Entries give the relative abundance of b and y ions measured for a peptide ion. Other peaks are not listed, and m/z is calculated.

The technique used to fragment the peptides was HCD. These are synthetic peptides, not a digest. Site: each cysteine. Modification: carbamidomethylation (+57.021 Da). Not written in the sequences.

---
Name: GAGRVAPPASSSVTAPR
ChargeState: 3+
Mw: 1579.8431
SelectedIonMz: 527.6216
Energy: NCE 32
Mz: [129.066, 175.119, 256.651, 272.172, 305.177, 342.188, 343.209, 353.703, 389.222, 432.738, 441.257, 444.257, 476.254, 486.759, 512.294, 519.770, 535.285, 543.325, 569.304, 609.347, 630.357, 717.389, 726.900, 777.437, 804.421, 864.469, 875.458, 951.501, 972.511, 1038.533]
intensity: [9, 9, 5, 13, 84, 5, 17, 54, 30, 19, 5, 100, 5, 2, 58, 5, 15, 45, 2, 11, 54, 26, 18, 28, 35, 11, 13, 5, 11, 6]
label: ["b2", "y1", "b6(2+)", "y2", "b7(2+)", "b4", "y3", "b8(2+)", "b9(2+)", "b10(2+)", "b5", "y4", "b11(2+)", "y10(2+)", "b6", "b12(2+)", "y11(2+)", "y5", "b13(2+)", "b7", "y6", "y7", "y15(2+)", "b9", "y8", "b10", "y9", "b11", "y10", "b12"]

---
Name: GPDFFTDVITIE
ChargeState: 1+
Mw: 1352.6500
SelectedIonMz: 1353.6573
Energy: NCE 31
Mz: [155.081, 261.145, 270.108, 362.192, 417.177, 475.276, 564.245, 665.293, 780.320, 879.388, 992.472, 1093.520, 1206.604]
intensity: [9, 5, 97, 5, 85, 4, 76, 47, 100, 97, 34, 14, 3]
label: ["b2", "y2", "b3", "y3", "b4", "y4", "b5", "b6", "b7", "b8", "b9", "b10", "b11"]

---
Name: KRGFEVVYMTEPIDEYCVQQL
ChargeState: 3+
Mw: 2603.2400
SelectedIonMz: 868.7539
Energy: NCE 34
Mz: [132.102, 260.160, 359.206, 388.219, 408.740, 489.293, 490.272, 555.792, 606.316, 670.837, 717.404, 719.363, 775.905, 816.473, 833.419, 897.940, 979.536, 1059.487, 1110.576, 1211.624, 1340.667]
intensity: [53, 94, 31, 24, 32, 6, 31, 18, 9, 58, 82, 31, 21, 100, 63, 67, 65, 11, 32, 18, 58]
label: ["y1", "y2", "b6(2+)", "y3", "b7(2+)", "b4", "b8(2+)", "b9(2+)", "b10(2+)", "b11(2+)", "b6", "b12(2+)", "b13(2+)", "b7", "b14(2+)", "b15(2+)", "b8", "b17(2+)", "b9", "b10", "b11"]

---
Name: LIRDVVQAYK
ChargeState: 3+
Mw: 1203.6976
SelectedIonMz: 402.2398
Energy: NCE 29
Mz: [147.113, 227.175, 249.655, 255.140, 299.190, 304.674, 310.176, 381.213, 489.772, 498.303, 509.272, 546.314, 597.372, 608.340, 696.440, 707.409, 824.499]
intensity: [34, 6, 29, 3, 7, 3, 27, 30, 34, 39, 53, 55, 100, 11, 23, 2, 2]
label: ["y1", "b2", "b4(2+)", "y4(2+)", "b5(2+)", "y5(2+)", "y2", "y3", "y8(2+)", "b4", "y4", "y9(2+)", "b5", "y5", "b6", "y6", "b7"]

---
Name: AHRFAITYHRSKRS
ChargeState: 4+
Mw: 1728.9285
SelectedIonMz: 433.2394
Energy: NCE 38
Mz: [106.050, 183.106, 209.103, 256.640, 292.159, 317.193, 365.204, 383.216, 385.723, 390.246, 467.254, 477.278, 507.951, 512.273, 517.778, 542.303, 553.638, 574.320, 583.310, 609.839, 683.373]
intensity: [4, 15, 16, 30, 23, 5, 20, 5, 15, 7, 48, 20, 29, 30, 100, 13, 46, 30, 33, 13, 27]
label: ["y1", "b3(2+)", "b2", "b4(2+)", "b5(2+)", "y5(2+)", "b3", "y9(3+)", "y6(2+)", "y3", "y7(2+)", "y4", "y12(3+)", "b4", "y8(2+)", "b13(3+)", "y13(3+)", "y9(2+)", "b5", "y10(2+)", "y11(2+)"]

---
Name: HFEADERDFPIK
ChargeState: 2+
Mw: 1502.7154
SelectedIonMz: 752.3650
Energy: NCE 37
Mz: [147.113, 260.197, 285.135, 357.250, 414.177, 443.196, 485.214, 500.710, 504.318, 574.244, 600.241, 619.345, 622.770, 679.312, 683.836, 729.284, 775.446, 885.385, 904.489, 1000.412, 1019.516, 1090.553, 1147.480, 1219.595, 1366.664]
intensity: [21, 5, 100, 28, 10, 2, 3, 17, 16, 15, 12, 4, 12, 4, 2, 3, 11, 2, 63, 18, 8, 24, 9, 59, 52]
label: ["y1", "y2", "b2", "y3", "b3", "b7(2+)", "b4", "b8(2+)", "y4", "b9(2+)", "b5", "y5", "b10(2+)", "b11(2+)", "y11(2+)", "b6", "y6", "b7", "y7", "b8", "y8", "y9", "b9", "y10", "y11"]

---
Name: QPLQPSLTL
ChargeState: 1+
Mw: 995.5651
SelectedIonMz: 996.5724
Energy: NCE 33
Mz: [132.102, 226.119, 233.150, 339.203, 346.234, 433.266, 467.261, 530.318, 564.314, 651.346, 658.377, 764.430, 771.461, 865.478, 868.514]
intensity: [1, 9, 9, 100, 5, 2, 40, 93, 2, 2, 9, 6, 2, 8, 4]
label: ["y1", "b2", "y2", "b3", "y3", "y4", "b4", "y5", "b5", "b6", "y6", "b7", "y7", "b8", "y8"]

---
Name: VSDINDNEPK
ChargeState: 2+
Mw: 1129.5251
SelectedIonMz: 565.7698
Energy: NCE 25
Mz: [147.113, 187.108, 244.166, 302.135, 358.664, 373.208, 415.219, 472.720, 487.251, 516.236, 529.262, 602.278, 644.289, 716.321, 758.332, 829.405, 887.374, 944.432, 984.427, 1031.464]
intensity: [2, 51, 30, 42, 1, 4, 11, 7, 11, 19, 4, 15, 3, 93, 1, 32, 6, 100, 1, 77]
label: ["y1", "b2", "y2", "b3", "y6(2+)", "y3", "b4", "y8(2+)", "y4", "y9(2+)", "b5", "y5", "b6", "y6", "b7", "y7", "b8", "y8", "b9", "y9"]

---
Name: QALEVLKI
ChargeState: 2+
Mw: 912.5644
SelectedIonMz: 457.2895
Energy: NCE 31
Mz: [132.102, 200.103, 260.197, 313.187, 373.281, 391.742, 472.349, 601.392, 714.476, 785.513]
intensity: [35, 9, 100, 11, 28, 21, 32, 35, 14, 6]
label: ["y1", "b2", "y2", "b3", "y3", "b7(2+)", "y4", "y5", "y6", "y7"]